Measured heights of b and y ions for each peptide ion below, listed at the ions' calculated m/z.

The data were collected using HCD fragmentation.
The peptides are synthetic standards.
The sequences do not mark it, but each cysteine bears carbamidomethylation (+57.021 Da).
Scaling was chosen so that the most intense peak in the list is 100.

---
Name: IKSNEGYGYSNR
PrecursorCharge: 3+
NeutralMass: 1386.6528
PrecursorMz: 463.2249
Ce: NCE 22
masses: [175.119,188.601,242.186,270.132,286.656,289.162,298.643,315.166,376.194,380.175,396.698,408.685,425.209,443.261,506.740,539.257,572.304,573.744,596.279,629.325,637.792,759.342,792.389,816.363,849.410]
heights: [1,2,4,13,2,5,13,8,66,15,7,2,3,1,1,32,4,3,100,26,13,9,10,4,10]
assignment: ["y1","y3++","b2","y4++","b5++","y2","y5++","b6++","y3","y6++","b7++","y7++","b8++","b4","b9++","y4","b5","y10++","y5","b6","y11++","y6","b7","y7","b8"]

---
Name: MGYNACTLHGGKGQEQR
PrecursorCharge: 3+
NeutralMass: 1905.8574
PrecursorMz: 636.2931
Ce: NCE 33
masses: [175.119,189.069,303.178,352.133,430.223,432.220,466.175,498.752,537.213,555.294,560.279,605.818,617.300,685.833,721.352,745.395,778.373,802.417,859.438,859.905,888.416,996.497,1109.581,1210.629,1370.659]
heights: [11,26,25,14,8,4,3,39,4,12,4,23,27,63,73,5,95,18,75,30,100,46,8,8,4]
assignment: ["y1","b2","y2","b3","y8++","y3","b4","y9++","b5","y10++","y4","y11++","y5","y12++","y13++","y6","y14++","y7","y8","y15++","y16++","y9","y10","y11","y12"]

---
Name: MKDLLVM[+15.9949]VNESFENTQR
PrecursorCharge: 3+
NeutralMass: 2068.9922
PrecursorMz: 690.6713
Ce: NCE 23
masses: [175.119,260.143,303.178,324.159,375.170,397.693,404.225,424.224,441.209,473.759,488.254,505.731,518.268,530.780,562.752,595.301,601.338,612.286,638.817,647.311,685.804,700.406,712.352,735.338,776.873,791.880,794.379,833.894,847.442,881.411,946.510,1010.454,1060.553,1124.497,1189.596,1223.565,1276.628]
heights: [16,10,10,3,6,19,16,26,13,10,16,3,55,19,19,39,35,16,26,100,68,74,10,35,16,10,84,6,29,87,23,42,6,29,10,10,6]
assignment: ["y1","b2","y2","y5++","b3","y6++","y3","b7++","y7++","b8++","b4","y8++","y4","b9++","y9++","b10++","b5","y10++","b11++","y5","y11++","b6","b12++","y12++","b13++","y13++","y6","b14++","b7","y7","b8","y8","b9","y9","b10","y10","b11"]

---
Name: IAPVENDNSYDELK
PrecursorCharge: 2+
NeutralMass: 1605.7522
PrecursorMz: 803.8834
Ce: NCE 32
masses: [147.113,185.128,260.197,282.181,389.239,504.266,613.762,667.330,711.823,747.341,754.362,868.405,983.432,1097.475,1226.517,1325.586,1422.638]
heights: [15,11,18,7,9,11,1,8,100,13,11,20,16,40,78,28,19]
assignment: ["y1","b2","y2","b3","y3","y4","y10++","y5","y12++","y13++","y6","y7","y8","y9","y10","y11","y12"]

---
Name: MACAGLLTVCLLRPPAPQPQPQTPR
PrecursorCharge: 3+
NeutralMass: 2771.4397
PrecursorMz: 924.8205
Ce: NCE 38
masses: [175.119,203.085,272.172,363.116,491.174,598.331,657.352,735.402,791.944,823.442,848.486,928.502,978.036,1028.560,1048.553,1085.102,1141.644,1170.154,1205.673,1216.643,1313.696]
heights: [37,20,26,25,12,20,18,22,9,21,9,30,22,73,27,52,11,31,24,15,100]
assignment: ["y1","b2","y2","b3","b5","y5","y12++","y13++","y14++","y7","y15++","y16++","y17++","y18++","y9","y19++","y20++","y21++","y22++","y11","y12"]

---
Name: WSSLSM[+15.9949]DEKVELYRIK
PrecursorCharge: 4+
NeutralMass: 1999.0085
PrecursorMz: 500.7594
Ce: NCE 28
masses: [147.113,260.197,274.119,290.184,346.726,393.236,411.248,416.298,460.782,480.590,509.601,524.829,547.296,576.306,579.361,589.351,605.317,618.642,646.864,692.445,720.382,763.898,820.440,821.488]
heights: [34,19,14,4,14,14,6,9,8,8,45,15,47,46,62,18,61,14,39,15,29,100,21,17]
assignment: ["y1","y2","b2","y4++","y5++","y9+++","y6++","y3","y7++","y11+++","y12+++","y8++","y13+++","y14+++","y4","y9++","y15+++","b15+++","y10++","y5","y11++","y12++","y13++","y6"]

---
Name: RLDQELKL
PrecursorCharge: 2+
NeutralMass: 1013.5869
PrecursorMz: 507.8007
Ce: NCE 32
masses: [132.102,260.197,270.192,321.664,373.281,385.219,442.253,513.278,630.382,642.321,755.405,883.500]
heights: [6,25,3,2,4,21,1,18,1,100,80,7]
assignment: ["y1","y2","b2","b5++","y3","b3","b7++","b4","y5","b5","b6","b7"]

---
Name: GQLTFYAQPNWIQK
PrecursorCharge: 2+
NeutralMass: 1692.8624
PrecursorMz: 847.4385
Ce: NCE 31
masses: [147.113,186.087,275.171,299.171,388.255,400.219,547.287,574.335,688.378,710.351,781.388,785.430,909.446,913.489,984.526,1147.589,1294.658,1395.706,1508.790]
heights: [5,61,11,18,13,11,4,11,4,6,3,100,2,8,35,33,19,13,3]
assignment: ["y1","b2","y2","b3","y3","b4","b5","y4","y5","b6","b7","y6","b8","y7","y8","y9","y10","y11","y12"]

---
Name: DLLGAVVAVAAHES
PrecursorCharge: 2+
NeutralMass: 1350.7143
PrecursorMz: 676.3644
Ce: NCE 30
masses: [229.118,342.202,372.151,399.224,443.188,470.261,514.226,569.329,613.294,684.331,739.435,783.400,882.468,953.505,1010.527,1123.611]
heights: [100,18,46,28,28,46,49,26,23,51,15,97,59,23,97,18]
assignment: ["b2","b3","y3","b4","y4","b5","y5","b6","y6","y7","b8","y8","y9","y10","y11","y12"]

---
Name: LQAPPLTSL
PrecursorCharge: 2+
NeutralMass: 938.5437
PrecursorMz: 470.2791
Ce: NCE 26
masses: [132.102,219.134,242.150,313.187,320.182,410.240,507.293,530.318,620.377,627.371,721.424,808.456,826.467]
heights: [50,100,41,15,14,10,10,5,38,17,39,19,14]
assignment: ["y1","y2","b2","b3","y3","b4","b5","y5","b6","y6","b7","b8","y8"]

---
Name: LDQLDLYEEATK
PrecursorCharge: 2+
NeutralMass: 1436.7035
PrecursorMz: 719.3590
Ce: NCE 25
masses: [147.113,229.118,248.160,319.198,357.177,448.240,470.261,577.283,585.288,605.304,662.817,698.372,740.346,853.430,968.457,1081.541,1209.600,1324.627]
heights: [5,18,11,11,82,12,20,29,11,26,8,11,64,32,100,43,12,11]
assignment: ["y1","b2","y2","y3","b3","y4","b4","y5","b5","y10++","y11++","b6","y6","y7","y8","y9","y10","y11"]

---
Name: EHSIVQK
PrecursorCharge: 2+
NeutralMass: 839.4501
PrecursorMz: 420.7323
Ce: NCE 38
masses: [147.113,267.109,275.171,354.141,356.211,374.240,467.225,487.324,566.293,574.356]
heights: [49,100,25,52,11,26,18,5,7,21]
assignment: ["y1","b2","y2","b3","y6++","y3","b4","y4","b5","y5"]

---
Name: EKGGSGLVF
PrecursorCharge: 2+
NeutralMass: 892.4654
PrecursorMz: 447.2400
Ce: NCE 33
masses: [166.086,258.145,265.155,315.166,372.188,459.220,516.241,629.325,728.394]
heights: [100,6,14,4,20,1,7,26,8]
assignment: ["y1","b2","y2","b3","b4","b5","b6","b7","b8"]